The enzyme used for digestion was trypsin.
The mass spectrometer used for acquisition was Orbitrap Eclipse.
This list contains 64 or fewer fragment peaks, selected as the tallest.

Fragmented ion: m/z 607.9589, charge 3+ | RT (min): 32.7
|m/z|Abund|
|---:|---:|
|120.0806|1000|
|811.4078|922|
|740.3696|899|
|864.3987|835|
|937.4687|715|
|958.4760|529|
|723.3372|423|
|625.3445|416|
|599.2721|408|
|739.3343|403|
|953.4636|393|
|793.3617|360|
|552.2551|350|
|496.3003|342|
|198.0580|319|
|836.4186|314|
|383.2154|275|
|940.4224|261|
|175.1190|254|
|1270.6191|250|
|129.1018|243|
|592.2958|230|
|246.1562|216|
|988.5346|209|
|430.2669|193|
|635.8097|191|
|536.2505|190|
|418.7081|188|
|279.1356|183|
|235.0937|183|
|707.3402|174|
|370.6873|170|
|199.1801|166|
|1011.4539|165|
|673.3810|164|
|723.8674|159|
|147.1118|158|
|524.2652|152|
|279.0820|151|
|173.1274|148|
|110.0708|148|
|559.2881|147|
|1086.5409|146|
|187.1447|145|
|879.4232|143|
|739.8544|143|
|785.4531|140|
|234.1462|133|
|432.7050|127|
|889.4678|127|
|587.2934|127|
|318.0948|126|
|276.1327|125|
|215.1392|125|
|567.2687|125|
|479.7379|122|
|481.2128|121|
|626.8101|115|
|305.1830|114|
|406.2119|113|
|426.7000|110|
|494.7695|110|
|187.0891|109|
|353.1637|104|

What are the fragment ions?
175.1190: y1 +R; 246.1562: y2 +A; 383.2154: y3 +H; 496.3003: y4 +L; 625.3445: y5 +E; 740.3696: y6 +D; 370.6873: y6^2; 811.4078: y7 +A; 406.2119: y7^2; 958.4760: y8 +F; 479.7379: y8^2; 1086.5409: y10 +GA; 587.2934: y11^2 +S; 1270.6191: y12 +P; 635.8097: y12^2; 739.8544: y14^2 +HA; 481.2128: b4; 552.2551: b5 +A; 793.3617: b8 +PSG; 864.3987: b9 +A; 432.7050: b9^2; 1011.4539: b10 +F; 599.2721: b12^2 +AD; 723.3372: y6-NH3; 626.8101: y12-H2O^2; 276.1327: GAF internal; 110.0708: immonium H; 120.0806: immonium F

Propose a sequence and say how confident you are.
NQTHAPSGAFADELHAR
How sure: very high, 99%
Further peaks fit a co-eluting peptide: MM[Oxidation]TIMSAEASK [z=2] - 147.1118: y1; 234.1462: y2; 279.0820: b2; 305.1830: y3; 592.2958: y6; 836.4186: y8; 937.4687: y9